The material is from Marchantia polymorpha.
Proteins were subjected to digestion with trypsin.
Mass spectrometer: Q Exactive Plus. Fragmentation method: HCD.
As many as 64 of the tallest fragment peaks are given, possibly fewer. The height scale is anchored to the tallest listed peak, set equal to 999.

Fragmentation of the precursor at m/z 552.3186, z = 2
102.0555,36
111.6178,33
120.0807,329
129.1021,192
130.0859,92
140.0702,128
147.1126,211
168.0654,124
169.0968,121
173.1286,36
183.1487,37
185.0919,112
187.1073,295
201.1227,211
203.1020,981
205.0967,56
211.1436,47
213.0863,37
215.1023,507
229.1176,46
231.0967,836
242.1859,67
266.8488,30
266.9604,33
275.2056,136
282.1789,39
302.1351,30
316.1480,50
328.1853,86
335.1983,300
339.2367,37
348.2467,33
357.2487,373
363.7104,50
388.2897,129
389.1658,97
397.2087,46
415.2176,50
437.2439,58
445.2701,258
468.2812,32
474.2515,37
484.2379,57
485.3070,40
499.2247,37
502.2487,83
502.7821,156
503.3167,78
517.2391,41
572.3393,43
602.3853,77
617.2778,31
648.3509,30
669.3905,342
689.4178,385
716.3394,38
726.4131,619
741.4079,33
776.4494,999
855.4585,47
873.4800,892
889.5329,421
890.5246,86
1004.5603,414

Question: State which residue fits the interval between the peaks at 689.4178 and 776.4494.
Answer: Spacing 87.0316 -> serine (S), residue mass 87.0320.

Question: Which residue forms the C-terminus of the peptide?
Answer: Lysine, i.e. K.

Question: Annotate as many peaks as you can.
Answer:
  147.1126 y1
  275.2056 y2
  388.2897 y3
  503.3167 y4
  602.3853 y5
  689.4178 y6
  776.4494 y7
  889.5329 y8
  445.2701 y8(2+)
  1004.5603 y9
  502.7821 y9(2+)
  215.1023 b2
  328.1853 b3
  415.2176 b4
  502.2487 b5
  716.3394 b7
  129.1021 y1-H2O
  130.0859 y1-NH3
  485.3070 y4-H2O
  397.2087 b4-H2O
  484.2379 b5-H2O
  187.1073 a2
  474.2515 a5
  173.1286 IS-CO internal
  201.1227 IS internal
  229.1176 DI internal
  242.1859 LK internal
  302.1351 SVD internal
  316.1480 DIS internal
  389.1658 SSVD internal

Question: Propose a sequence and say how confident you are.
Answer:
1. VDISSVDLKK (99%)

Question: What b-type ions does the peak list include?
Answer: b2, b3, b4, b5 and b7.

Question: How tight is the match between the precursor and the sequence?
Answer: Calculation gives m/z 552.3190, hence an error of -0.7 ppm.

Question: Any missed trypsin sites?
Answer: Missed sites: 1, after K9.